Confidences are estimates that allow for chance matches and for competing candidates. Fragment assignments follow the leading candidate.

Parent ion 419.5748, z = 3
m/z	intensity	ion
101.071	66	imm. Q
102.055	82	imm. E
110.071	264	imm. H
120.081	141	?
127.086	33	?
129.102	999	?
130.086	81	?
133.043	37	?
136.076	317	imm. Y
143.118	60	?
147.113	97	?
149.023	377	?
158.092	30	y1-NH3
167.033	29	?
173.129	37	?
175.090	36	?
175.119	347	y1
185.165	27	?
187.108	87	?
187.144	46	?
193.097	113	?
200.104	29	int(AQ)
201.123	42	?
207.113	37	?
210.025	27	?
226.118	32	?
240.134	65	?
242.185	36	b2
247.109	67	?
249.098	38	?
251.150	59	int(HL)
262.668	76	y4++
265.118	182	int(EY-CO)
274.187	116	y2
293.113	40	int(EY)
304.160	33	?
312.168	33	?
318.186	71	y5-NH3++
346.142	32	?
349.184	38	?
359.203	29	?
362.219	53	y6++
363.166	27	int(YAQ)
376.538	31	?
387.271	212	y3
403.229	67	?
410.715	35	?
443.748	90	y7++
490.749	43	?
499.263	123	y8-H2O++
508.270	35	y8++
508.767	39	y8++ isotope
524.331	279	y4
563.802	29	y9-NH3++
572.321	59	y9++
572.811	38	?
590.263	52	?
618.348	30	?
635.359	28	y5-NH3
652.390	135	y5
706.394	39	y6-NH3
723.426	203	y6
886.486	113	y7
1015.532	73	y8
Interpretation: LKEYAQHLVR - confident
Modifications: none
Monoisotopic mass: 1255.7037 Da
Error: -0.9 ppm
Bonds covered: 9 of 9
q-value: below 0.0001
Precursor neutral mass: 1255.703 Da

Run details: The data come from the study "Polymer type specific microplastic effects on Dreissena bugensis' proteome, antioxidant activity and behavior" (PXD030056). Biological source: Dreissena rostriformis bugensis. The sample: material: digestive gland. The peptides come from proteins digested with trypsin. The spectra were recorded on Q Exactive HF-X.